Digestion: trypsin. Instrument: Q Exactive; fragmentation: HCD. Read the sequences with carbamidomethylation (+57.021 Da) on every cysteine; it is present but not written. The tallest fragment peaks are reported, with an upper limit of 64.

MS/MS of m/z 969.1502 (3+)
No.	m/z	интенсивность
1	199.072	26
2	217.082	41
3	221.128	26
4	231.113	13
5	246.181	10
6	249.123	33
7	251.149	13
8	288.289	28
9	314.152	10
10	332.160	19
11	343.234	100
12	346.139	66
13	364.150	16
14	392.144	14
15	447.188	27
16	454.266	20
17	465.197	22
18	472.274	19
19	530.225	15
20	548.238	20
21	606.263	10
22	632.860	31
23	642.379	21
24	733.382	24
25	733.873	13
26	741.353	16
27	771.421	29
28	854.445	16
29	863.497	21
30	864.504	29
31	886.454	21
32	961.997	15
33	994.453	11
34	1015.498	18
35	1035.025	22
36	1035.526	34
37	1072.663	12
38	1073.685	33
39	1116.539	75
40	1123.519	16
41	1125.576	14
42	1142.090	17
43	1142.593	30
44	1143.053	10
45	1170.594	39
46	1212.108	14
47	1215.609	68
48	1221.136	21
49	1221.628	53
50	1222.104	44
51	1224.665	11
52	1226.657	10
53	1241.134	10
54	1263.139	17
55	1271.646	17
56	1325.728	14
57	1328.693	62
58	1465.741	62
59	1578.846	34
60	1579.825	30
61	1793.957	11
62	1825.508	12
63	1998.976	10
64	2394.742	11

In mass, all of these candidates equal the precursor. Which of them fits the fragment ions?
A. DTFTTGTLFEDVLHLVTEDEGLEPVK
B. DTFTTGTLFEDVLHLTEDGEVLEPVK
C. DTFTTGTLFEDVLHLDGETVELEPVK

A (DTFTTGTLFEDVLHLVTEDEGLEPVK). How many b and y ions match? 21 for A, 16 for B and 16 for C.

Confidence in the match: 99%
Ions assigned: 246.18 -> y(2), 343.23 -> y(3), 472.27 -> y(4), 642.38 -> y(6), 771.42 -> y(7), 886.45 -> y(8), 1015.50 -> y(9), 1116.54 -> y(10), 1215.61 -> y(11), 1328.69 -> y(12), 1465.74 -> y(13), 733.38 -> y(13) 2+, 1578.85 -> y(14), 1035.03 -> y(18) 2+, 1142.09 -> y(20) 2+, 1170.59 -> y(21) 2+, 1221.14 -> y(22) 2+, 1271.65 -> y(23) 2+, 217.08 -> b(2), 364.15 -> b(3), 465.20 -> b(4), 454.27 -> y(4)-H2O, 1212.11 -> y(22)-H2O 2+, 1263.14 -> y(23)-NH3 2+, 199.07 -> b(2)-H2O, 346.14 -> b(3)-H2O, 447.19 -> b(4)-H2O, 548.24 -> b(5)-H2O, 1123.52 -> b(20)-H2O 2+, 221.13 -> TF-CO internal, 231.11 -> TF-H2O internal, 249.12 -> TF internal, 251.15 -> LH internal, 392.14 -> FED internal, 1035.53 -> y(18) 2+ isotope, 1142.59 -> y(20) 2+ isotope, 1221.63 -> y(22) 2+ isotope